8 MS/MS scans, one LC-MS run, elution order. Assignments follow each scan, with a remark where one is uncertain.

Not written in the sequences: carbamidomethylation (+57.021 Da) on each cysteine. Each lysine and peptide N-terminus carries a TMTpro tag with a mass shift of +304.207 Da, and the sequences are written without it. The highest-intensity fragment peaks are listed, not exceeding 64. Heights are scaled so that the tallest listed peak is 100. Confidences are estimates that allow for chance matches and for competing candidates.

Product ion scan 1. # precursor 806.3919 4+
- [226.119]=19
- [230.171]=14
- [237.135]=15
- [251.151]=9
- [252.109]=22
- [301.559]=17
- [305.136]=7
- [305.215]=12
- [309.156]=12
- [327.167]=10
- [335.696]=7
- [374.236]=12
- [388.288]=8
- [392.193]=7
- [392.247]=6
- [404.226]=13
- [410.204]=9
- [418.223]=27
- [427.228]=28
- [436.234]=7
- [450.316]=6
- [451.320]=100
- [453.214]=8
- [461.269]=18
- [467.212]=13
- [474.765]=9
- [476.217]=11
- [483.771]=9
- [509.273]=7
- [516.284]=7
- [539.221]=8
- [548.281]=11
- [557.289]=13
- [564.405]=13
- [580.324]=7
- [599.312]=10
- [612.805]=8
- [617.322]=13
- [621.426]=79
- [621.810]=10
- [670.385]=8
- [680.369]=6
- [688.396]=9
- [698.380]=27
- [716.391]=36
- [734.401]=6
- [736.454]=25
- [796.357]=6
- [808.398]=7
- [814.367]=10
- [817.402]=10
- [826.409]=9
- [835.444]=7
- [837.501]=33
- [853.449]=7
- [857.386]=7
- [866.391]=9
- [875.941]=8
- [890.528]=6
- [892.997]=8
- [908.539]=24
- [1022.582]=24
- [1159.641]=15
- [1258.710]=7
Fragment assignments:
y1 451.320
y2 564.405
y3 621.426
y4 736.454
y5 837.501
y6 908.539
y7 1022.582
y8 1159.641
y8(2+) 580.324
y9 1258.710
y14(2+) 892.997
b1 392.247
y6-H2O 890.528
y10-H2O(2+) 670.385
b2-H3PO4 461.269
b5-H3PO4 814.367
b6-H3PO4(2+) 476.217
internal PQ 226.119
internal VH 237.135
internal HL 251.151
internal HN 252.109
internal PQT-H2O 309.156
internal PQT 327.167
tag ion 305.215
Candidates, best first:
- SS(+79.97)SS(+79.97)VHLM(+15.99)EPQTTVVHNATDGIK (25%)
- SS(+79.97)S(+79.97)SVHLM(+15.99)EPQTTVVHNATDGIK (20%)
- SSS(+79.97)S(+79.97)VHLM(+15.99)EPQTTVVHNATDGIK (15%)
- S(+79.97)SSS(+79.97)VHLM(+15.99)EPQTTVVHNATDGIK (10%)
- anything else (30%)
The doubt is over which residue is modified.
Observed mass: 3221.538 Da

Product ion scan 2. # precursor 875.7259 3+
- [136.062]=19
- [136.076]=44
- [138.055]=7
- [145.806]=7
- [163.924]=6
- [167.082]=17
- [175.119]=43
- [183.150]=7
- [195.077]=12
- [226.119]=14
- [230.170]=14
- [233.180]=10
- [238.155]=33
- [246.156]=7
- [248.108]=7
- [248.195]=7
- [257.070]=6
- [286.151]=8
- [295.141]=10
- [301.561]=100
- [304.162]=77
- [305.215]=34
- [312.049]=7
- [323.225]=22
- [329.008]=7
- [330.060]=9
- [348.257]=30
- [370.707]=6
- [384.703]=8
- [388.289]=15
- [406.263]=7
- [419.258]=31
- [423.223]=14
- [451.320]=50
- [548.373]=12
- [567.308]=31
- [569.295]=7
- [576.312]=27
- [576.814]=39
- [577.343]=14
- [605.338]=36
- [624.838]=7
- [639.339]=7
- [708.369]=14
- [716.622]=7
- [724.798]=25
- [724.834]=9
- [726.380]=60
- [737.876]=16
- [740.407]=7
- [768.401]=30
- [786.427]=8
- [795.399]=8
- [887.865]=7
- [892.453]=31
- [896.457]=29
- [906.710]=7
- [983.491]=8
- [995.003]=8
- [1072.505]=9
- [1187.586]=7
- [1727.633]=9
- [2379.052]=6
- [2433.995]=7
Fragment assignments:
y1 175.119
y2 304.162
y6 726.380
b1 419.258
b2 605.338
b3 768.401
b4 896.457
b5 983.491
y2-H2O 286.151
y6-H2O 708.369
y7-H3PO4 795.399
y8-H3PO4 892.453
b17-NH3 2433.995
a2 577.343
a3 740.407
internal PPLD 423.223
immonium Y 136.076
tag ion 305.215
Candidates, best first:
- NWYQSM(+15.99)IPQS(+79.97)PS(+79.97)PPLDER (90%)
Mods: oxidation on M6, phosphorylation on S10 and phosphorylation on S12 | Backbone bonds with an ion: 8 of 17 | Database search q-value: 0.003 | Observed mass: 2624.156 Da

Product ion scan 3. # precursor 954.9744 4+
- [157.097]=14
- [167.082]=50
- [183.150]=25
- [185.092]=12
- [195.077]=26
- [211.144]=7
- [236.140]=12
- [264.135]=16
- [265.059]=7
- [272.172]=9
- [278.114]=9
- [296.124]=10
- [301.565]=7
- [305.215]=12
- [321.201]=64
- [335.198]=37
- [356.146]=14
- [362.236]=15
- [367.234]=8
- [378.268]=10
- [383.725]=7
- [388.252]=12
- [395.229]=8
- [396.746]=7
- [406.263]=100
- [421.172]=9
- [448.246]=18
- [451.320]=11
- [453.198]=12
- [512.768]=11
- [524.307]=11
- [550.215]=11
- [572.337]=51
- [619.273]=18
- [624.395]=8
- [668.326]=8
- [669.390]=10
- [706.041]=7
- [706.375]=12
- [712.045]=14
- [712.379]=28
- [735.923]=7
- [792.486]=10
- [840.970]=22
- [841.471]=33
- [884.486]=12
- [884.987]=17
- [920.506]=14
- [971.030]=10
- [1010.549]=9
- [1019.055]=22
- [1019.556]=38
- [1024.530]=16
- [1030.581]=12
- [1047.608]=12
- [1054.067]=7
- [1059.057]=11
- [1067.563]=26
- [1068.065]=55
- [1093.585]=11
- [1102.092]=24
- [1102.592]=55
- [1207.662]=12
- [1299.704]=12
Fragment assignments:
y2 272.172
y5 624.395
y7 792.486
y7(2+) 396.746
y10 1047.608
y10(2+) 524.307
y16(2+) 840.970
y17(2+) 884.486
y20(2+) 1019.055
b1 406.263
y10-NH3 1030.581
y20-NH3(2+) 1010.549
y22-H3PO4(2+) 1102.092
b3-H3PO4 572.337
b4-H3PO4 669.390
b7-H3PO4 1024.530
a1 378.268
internal PEE 356.146
internal PSPL 395.229
internal PPEE 453.198
tag ion 305.215
y16(2+) M+1 841.471
y17(2+) M+1 884.987
y20(2+) M+1 1019.556
y22-H3PO4(2+) M+1 1102.592
Candidates, best first:
- TPS(+79.97)PPEEPSPLPS(+79.97)PTASPNHTLAPASPAPVRPR (75%)
- TPS(+79.97)PPEEPS(+79.97)PLPSPTASPNHTLAPASPAPVRPR (10%)
- anything else (15%)
The doubt is over which residue is modified.
Observed mass: 3815.868 Da

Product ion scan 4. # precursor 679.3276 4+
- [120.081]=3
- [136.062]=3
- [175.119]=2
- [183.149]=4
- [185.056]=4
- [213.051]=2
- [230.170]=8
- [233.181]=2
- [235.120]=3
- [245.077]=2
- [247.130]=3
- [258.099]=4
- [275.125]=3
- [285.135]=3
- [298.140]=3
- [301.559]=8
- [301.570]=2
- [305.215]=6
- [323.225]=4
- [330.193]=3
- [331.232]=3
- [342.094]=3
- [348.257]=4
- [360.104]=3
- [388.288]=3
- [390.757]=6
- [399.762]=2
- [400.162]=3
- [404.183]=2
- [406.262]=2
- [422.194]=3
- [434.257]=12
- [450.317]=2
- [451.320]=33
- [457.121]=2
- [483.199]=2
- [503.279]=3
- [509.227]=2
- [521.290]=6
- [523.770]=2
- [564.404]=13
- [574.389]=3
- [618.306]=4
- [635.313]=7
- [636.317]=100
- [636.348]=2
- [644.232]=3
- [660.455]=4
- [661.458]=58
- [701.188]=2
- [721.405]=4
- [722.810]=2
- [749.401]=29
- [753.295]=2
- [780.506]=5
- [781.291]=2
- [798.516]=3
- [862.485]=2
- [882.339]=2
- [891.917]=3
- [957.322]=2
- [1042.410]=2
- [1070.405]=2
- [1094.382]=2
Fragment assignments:
y1 451.320
y2 564.404
y3 661.458
y3(2+) 331.232
y4 798.516
y4(2+) 399.762
b1 434.257
b2 521.290
b3 636.317
b4 749.401
b5 862.485
y4-H2O 780.506
b2-H2O 503.279
b3-H2O 618.306
a1 406.262
a4 721.405
internal HP 235.120
internal DE 245.077
internal HH-CO 247.130
internal HH 275.125
internal FH 285.135
internal DED-H2O 342.094
internal DED 360.104
internal DFH 400.162
internal FHH 422.194
immonium F 120.081
tag ion 305.215
Candidates, best first:
- ESDILS(+79.97)DEDEDFHHPLK (99%)
Mods: phosphorylation on S6 | Backbone bonds with an ion: 9 of 16 | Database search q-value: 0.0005 | Observed mass: 2713.281 Da

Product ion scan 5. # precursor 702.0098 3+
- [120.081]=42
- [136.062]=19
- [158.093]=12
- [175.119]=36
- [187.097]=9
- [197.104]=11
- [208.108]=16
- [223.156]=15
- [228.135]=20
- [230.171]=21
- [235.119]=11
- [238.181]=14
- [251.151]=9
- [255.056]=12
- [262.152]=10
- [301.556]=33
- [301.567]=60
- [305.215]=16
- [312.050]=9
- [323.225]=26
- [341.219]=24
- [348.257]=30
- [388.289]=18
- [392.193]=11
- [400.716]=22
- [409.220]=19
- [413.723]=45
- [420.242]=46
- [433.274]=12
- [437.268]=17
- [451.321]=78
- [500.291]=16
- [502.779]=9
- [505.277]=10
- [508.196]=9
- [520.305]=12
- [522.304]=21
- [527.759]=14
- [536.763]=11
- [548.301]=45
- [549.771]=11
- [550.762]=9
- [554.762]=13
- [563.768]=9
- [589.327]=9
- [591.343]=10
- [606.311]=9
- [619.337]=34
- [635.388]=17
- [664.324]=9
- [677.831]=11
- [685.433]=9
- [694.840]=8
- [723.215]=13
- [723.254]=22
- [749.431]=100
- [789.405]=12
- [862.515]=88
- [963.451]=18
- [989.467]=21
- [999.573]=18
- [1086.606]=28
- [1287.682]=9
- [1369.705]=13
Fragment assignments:
y1 175.119
y2 262.152
y3 409.220
y4 522.304
y5 635.388
y6 749.431
y7 862.515
y8 999.573
y8(2+) 500.291
y9 1086.606
b1 420.242
b2 548.301
b3 619.337
y1-NH3 158.093
y3-NH3 392.193
y4-NH3 505.277
b5-H3PO4 789.405
a2 520.305
a3 591.343
internal HI-CO 223.156
internal IN 228.135
internal HI 251.151
internal INL 341.219
immonium F 120.081
tag ion 305.215
Candidates, best first:
- DQATS(+79.97)MSHINLLFSR (45%)
- DQAT(+79.97)SMSHINLLFSR (45%)
The doubt is over which residue is modified.
Observed mass: 2103.008 Da

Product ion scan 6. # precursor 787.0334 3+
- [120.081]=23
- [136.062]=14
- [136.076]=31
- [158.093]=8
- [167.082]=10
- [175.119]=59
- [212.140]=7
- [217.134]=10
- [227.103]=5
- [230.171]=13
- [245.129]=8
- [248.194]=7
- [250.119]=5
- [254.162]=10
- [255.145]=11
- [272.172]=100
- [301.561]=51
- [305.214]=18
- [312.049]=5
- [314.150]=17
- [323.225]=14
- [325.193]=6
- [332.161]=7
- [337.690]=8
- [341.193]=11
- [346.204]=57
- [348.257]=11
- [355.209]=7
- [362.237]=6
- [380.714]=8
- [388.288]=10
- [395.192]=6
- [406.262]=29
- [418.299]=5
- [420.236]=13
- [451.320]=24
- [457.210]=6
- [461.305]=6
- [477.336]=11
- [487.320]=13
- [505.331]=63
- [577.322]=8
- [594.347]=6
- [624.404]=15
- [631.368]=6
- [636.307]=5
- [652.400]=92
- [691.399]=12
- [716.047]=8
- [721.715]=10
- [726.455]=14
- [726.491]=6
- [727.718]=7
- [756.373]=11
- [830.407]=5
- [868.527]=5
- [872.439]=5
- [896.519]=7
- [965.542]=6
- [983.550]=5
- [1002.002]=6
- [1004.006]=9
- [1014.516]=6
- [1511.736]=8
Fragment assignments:
y1 175.119
y2 272.172
y6(2+) 395.192
b1 406.262
b2 505.331
b3 652.400
b5 896.519
b6 983.550
y1-NH3 158.093
y2-H2O 254.162
y2-NH3 255.145
y3-H3PO4 341.193
y5-H3PO4 594.347
y6-H3PO4 691.399
y6-H3PO4(2+) 346.204
b2-H2O 487.320
b6-H2O 965.542
a2 477.336
a3 624.404
a5 868.527
internal FP-CO 217.134
internal FP 245.129
internal PFS-H2O 314.150
internal PFS 332.161
immonium F 120.081
immonium Y 136.076
tag ion 305.214
Candidates, best first:
- TVFPFSYQES(+79.97)PPRS(+79.97)PR (95%)
Mods: phosphorylation on S10 and phosphorylation on S14 | Backbone bonds with an ion: 8 of 15 | Observed mass: 2358.078 Da

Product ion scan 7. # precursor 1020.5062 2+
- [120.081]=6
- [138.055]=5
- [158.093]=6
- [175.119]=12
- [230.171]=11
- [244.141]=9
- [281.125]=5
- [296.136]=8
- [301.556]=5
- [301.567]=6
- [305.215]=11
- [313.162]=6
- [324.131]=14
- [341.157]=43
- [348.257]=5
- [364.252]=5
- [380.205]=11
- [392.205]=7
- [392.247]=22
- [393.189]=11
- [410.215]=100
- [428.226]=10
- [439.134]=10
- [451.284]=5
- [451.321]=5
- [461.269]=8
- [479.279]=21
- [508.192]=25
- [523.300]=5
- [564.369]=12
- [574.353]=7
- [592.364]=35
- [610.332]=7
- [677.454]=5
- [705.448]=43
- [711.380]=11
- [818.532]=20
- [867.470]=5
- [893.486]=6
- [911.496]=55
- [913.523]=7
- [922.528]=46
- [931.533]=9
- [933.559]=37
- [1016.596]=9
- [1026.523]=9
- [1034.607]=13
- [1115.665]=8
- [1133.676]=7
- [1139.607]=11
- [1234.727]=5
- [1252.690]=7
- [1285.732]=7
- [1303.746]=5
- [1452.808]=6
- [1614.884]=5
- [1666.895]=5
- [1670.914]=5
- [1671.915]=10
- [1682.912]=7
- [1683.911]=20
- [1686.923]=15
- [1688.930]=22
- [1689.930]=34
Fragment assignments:
y1 175.119
b1 392.247
b2 479.279
b3 592.364
b4 705.448
b5 818.532
b6 933.559
b7 1034.607
b8 1133.676
b9 1234.727
y1-NH3 158.093
y2-H3PO4 244.141
y4-H3PO4 428.226
y4-H2O 508.192
b2-H2O 461.269
b3-H2O 574.353
b7-H2O 1016.596
b8-H2O 1115.665
b10-H3PO4 1303.746
a1 364.252
a2 451.284
a3 564.369
a4 677.454
tag ion 305.215
Candidates, best first:
- SSLLLDTVTS(+79.97)IPSS(+79.97)R (70%)
- SSLLLDTVTSIPS(+79.97)S(+79.97)R (20%)
The doubt is over which residue is modified.
Observed mass: 2038.998 Da

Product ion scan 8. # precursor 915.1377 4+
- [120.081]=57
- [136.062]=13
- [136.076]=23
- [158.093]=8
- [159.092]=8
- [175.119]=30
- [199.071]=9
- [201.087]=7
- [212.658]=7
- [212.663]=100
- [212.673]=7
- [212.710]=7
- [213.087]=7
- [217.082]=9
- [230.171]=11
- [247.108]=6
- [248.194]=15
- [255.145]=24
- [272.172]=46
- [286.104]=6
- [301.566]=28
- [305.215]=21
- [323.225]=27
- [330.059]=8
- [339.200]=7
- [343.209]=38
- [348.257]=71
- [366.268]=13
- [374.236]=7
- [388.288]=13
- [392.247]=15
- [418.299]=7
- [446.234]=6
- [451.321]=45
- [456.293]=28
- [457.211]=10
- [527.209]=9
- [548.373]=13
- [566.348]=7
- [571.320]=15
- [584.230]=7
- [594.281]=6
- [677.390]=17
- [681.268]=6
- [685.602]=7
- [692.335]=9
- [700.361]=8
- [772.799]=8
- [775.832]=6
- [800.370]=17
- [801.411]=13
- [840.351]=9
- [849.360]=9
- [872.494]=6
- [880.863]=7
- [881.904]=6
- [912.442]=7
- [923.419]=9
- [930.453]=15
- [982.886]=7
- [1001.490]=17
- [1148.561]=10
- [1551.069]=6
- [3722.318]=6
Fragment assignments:
y1 175.119
y2 272.172
y3 343.209
y4 456.293
y5 571.320
y6 700.361
y7 801.411
y8 930.453
y9 1001.490
y10 1148.561
b3 677.390
b3(2+) 339.200
b10(3+) 527.209
y1-NH3 158.093
y2-NH3 255.145
y8-H2O 912.442
y16-NH3(2+) 923.419
b12-H3PO4(2+) 849.360
immonium F 120.081
immonium Y 136.076
tag ion 305.215
Candidates, best first:
- RTDSTHS(+79.97)S(+79.97)NESEYTFSSEFAETEDIAPR (10%)
- RTDSTHS(+79.97)SNES(+79.97)EYTFSSEFAETEDIAPR (10%)
- RTDST(+79.97)HS(+79.97)SNESEYTFSSEFAETEDIAPR (10%)
- RTDS(+79.97)THS(+79.97)SNESEYTFSSEFAETEDIAPR (10%)
- anything else (60%)
The doubt is over which residue is modified.
Observed mass: 3656.522 Da

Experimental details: This one is from Mus musculus. Recorded for this sample: material: brain. Protease: trypsin. Precursors were fragmented using HCD; instrument: Q Exactive HF.